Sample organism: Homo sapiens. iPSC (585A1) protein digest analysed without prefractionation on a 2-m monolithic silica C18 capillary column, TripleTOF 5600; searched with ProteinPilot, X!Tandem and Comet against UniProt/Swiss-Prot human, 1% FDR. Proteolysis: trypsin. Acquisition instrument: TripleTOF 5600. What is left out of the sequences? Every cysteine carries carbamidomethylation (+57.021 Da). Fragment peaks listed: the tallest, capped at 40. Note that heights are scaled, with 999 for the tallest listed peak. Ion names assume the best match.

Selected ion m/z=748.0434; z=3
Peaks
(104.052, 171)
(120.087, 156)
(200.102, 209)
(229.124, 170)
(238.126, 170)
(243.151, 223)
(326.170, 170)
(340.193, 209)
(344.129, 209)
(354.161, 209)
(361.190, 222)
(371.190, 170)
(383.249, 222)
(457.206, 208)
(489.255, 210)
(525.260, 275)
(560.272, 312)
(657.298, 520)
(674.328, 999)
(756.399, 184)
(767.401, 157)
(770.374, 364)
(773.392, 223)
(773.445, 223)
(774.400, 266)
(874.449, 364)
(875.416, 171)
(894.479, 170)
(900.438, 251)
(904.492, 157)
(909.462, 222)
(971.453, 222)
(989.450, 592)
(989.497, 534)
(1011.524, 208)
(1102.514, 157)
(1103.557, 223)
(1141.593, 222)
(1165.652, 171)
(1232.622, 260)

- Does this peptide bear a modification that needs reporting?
  No, there is none to report.

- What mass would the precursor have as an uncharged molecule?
  2241.108 Da [(m/z − 1.00728) × 3].

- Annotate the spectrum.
  560.27 y5, 674.33 y6, 773.39 y7, 874.45 y8, 989.45 y9, 344.13 b3, 457.21 b4, 657.30 b6, 770.37 b7, 1011.52 b9, 971.45 y9-H2O, 989.50 y18-H2O^2, 200.10 int AQ, 326.17 int DPL, 104.05 immonium M

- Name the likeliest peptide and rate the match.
  MDPLEAIQLELDTVNAQADR (near certain)

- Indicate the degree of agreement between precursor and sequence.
  That is an error of +6.1 ppm, since the calculated m/z is 748.0388.

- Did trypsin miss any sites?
  The peptide contains none.

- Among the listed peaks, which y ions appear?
  y5, y6, y7, y8 and y9.